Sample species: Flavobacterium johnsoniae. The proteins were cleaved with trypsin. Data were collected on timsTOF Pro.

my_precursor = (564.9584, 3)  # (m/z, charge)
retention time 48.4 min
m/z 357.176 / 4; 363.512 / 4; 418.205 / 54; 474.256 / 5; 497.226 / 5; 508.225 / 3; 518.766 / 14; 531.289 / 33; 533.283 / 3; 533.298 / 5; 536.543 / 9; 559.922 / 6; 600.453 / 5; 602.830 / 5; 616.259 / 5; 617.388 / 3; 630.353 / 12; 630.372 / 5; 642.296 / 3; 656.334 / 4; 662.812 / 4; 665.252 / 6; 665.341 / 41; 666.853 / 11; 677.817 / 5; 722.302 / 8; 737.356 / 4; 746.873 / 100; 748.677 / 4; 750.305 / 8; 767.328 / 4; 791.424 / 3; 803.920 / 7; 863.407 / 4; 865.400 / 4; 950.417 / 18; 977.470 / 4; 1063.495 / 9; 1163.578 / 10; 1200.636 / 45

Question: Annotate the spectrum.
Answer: 418.205 (y4) | 531.289 (y5) | 630.353 (y6) | 1200.636 (y11) | 665.341 (y12(2+)) | 746.873 (y13(2+)) | 950.417 (b8) | 1063.495 (b9) | 666.853 (b12(2+)) | 656.334 (y12-H2O(2+)) | 357.176 (int LGEG)

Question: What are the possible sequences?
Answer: SIYEGRDELVLGEGR
Est. probability: 0.99
Runners-up: none

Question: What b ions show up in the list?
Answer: b8, b9 and b12.